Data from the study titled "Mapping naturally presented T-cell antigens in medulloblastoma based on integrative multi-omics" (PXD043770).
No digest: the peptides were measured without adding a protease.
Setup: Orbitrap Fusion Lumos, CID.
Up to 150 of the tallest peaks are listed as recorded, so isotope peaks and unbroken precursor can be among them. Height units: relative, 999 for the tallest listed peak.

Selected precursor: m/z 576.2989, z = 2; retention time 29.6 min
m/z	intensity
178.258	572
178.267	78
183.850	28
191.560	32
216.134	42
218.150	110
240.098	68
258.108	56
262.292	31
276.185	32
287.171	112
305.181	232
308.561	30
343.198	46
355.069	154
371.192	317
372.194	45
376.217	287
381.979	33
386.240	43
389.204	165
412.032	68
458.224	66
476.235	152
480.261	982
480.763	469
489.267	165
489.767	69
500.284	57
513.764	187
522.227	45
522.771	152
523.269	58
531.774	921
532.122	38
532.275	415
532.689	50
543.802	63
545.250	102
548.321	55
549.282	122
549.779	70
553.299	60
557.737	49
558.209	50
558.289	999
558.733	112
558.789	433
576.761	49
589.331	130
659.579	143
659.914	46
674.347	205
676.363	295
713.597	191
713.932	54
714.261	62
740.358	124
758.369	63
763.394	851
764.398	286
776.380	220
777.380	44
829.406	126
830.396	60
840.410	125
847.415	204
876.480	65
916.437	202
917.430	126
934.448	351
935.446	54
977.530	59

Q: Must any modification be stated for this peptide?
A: Negative.

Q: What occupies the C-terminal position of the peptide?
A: Alanine (A)

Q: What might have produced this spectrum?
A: SSTISSNVASKA
Probability correct: 0.99
Runners-up: nothing close

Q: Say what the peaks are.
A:
216.13  int. SK
218.15  y2
258.11  b3-H2O
287.17  y3-H2O
305.18  y3
371.19  b4-H2O
372.19  b4-H2O M+1
376.22  y4
386.24  int. VASK
389.20  b4
458.22  b5-H2O
476.24  b5
480.26  y10-H2O(2+)
480.76  y10-H2O(2+) M+1
489.27  y10(2+)
489.77  y10(2+) M+1
522.77  b11-H2O(2+)
523.27  b11-H2O(2+) M+1
531.77  b11(2+)
532.28  b11(2+) M+1
589.33  y6
676.36  y7
758.37  b8-H2O
763.39  y8
764.40  y8 M+1
776.38  b8
777.38  b8 M+1
829.41  b9-H2O
830.40  b9-NH3
847.42  b9
876.48  y9
916.44  b10-H2O
934.45  b10
935.45  b10 M+1
977.53  y10